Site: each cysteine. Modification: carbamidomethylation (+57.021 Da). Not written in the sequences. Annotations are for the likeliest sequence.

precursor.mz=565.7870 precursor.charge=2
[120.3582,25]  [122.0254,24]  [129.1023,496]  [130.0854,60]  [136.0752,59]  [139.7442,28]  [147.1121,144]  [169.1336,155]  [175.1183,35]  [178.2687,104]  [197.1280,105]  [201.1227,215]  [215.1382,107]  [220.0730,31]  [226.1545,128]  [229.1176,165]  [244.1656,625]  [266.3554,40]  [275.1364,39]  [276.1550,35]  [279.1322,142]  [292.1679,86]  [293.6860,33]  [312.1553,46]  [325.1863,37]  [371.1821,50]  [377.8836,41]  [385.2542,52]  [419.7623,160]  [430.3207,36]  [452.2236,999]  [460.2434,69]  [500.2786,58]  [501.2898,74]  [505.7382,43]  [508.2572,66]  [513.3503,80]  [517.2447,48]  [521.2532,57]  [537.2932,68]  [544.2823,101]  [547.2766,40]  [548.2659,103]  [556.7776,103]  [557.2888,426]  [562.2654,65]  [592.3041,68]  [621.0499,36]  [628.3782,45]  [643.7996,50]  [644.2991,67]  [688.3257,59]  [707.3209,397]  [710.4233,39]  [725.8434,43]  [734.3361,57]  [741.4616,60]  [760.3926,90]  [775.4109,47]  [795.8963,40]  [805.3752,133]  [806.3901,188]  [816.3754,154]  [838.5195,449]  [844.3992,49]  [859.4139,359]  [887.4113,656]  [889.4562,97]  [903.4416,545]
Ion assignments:
| m/z | ion |
|---|---|
| 887.4113 | b9 |
| 244.1656 | y2 |
| 129.1023 | y1-H2O |
| 859.4139 | a9 |
| 816.3754 | b8 |
| 147.1121 | y1 |
| 226.1545 | y2-H2O |
| 556.7776 | precursor-H2O++ |
| 760.3926 | y8 |
| 130.0854 | y1-NH3 |
| 136.0752 | imm(Y) |
| 688.3257 | b6 |
| 371.1821 | b3 |
| 517.2447 | int PGYAGA |
Likeliest peptide: [Carbamyl]-GNRPGYAGAPK
Match confidence: about even
Observed mass: 1129.559 Da

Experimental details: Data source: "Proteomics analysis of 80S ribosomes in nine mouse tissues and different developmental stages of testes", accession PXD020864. Species sampled: Mus musculus. The study profiles the protein composition of 80S monosomes purified from nine adult mouse tissues to look for tissue-specific ribosome heterogeneity. It also profiles testes at 1, 2, 3 and 4 weeks after birth to follow ribosome composition during testis development. 80S monosomes isolated; proteins extracted in urea buffer, trypsin digested, desalted on tC18 Sep-Pak; nanoLC (Easy-nLC 1200, PepMap C18 trap and 25 cm analytical column) coupled to Orbitrap Fusion Lumos. Recorded for this sample: material: testis; time: 4 weeks postnatal; extract: 80S ribosome (monosome) proteins. Protease used: trypsin. Fragment spectra were generated by HCD and measured on Orbitrap Fusion Lumos.